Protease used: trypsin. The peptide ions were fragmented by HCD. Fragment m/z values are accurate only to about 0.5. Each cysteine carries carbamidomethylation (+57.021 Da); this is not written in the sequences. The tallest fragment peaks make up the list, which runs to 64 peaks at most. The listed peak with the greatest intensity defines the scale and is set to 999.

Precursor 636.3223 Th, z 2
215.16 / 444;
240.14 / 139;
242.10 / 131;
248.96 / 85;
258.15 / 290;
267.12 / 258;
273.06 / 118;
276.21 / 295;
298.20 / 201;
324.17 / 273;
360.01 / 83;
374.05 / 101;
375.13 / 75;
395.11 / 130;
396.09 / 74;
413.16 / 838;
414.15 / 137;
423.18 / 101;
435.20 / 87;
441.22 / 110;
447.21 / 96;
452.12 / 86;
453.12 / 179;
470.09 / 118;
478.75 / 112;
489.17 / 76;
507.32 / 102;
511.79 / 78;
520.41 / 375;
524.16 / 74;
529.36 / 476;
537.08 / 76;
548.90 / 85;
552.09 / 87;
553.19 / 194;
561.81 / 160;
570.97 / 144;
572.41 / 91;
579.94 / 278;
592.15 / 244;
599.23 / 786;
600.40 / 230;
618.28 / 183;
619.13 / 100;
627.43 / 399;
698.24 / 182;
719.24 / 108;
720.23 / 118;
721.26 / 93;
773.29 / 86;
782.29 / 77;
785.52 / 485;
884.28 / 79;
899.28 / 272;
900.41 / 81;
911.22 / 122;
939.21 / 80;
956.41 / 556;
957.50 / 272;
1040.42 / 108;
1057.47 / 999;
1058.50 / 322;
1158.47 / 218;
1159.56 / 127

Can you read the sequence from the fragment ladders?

For the precursor at m/z 636.3223 in charge state 2+, the neutral mass is 1270.630 Da.

Starting from water plus a proton (19.018), the y series reads from the C-terminus:
y2 276.21: +257.19 = maybe A + W, or C(+57.02) + P, or E + K/Q, or R + T; order not shown
y3 413.16: +136.95 = H
y4 599.23: +186.07 = W
y5 698.24: +99.01 = V
y6 785.52: +87.28 = S
y7 899.28: +113.76 = N
y8 956.41: +57.13 = G
y9 1057.47: +101.06 = T
y10 1158.47: +101.00 = T
MH+ minus the last y ion: 113.17 = L/I

Together the steps give LTTGNSVWH{257.19}, with each open stretch written as its mass. L is written for L/I.

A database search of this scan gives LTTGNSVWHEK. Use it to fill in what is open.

EK weighs 257.138, for the gap of 257.19.
Its calculated mass is 1270.631 Da, and the precursor gives 1270.630.

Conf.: 99%
Assigned peaks: 1057.47 is y9, 413.16 is y3, 599.23 is y4, 956.41 is y8, 785.52 is y6, 529.36 is y9^2+, 215.16 is b2, 627.43 is parent-H2O^2+, 520.41 is y9-H2O^2+, 1058.50 is y9 iso1, 276.21 is y2, 258.15 is y2-H2O, 579.94 is y10^2+, 957.50 is y8 iso1, 899.28 is y7, 600.40 is y4 iso1, 1158.47 is y10, 298.20 is b3-H2O, 698.24 is y5, 414.15 is y3 iso1, 395.11 is y3-H2O, 1159.56 is y10 iso1, 478.75 is y8^2+, 1040.42 is y9-NH3, 900.41 is y7 iso1, 939.21 is y8-NH3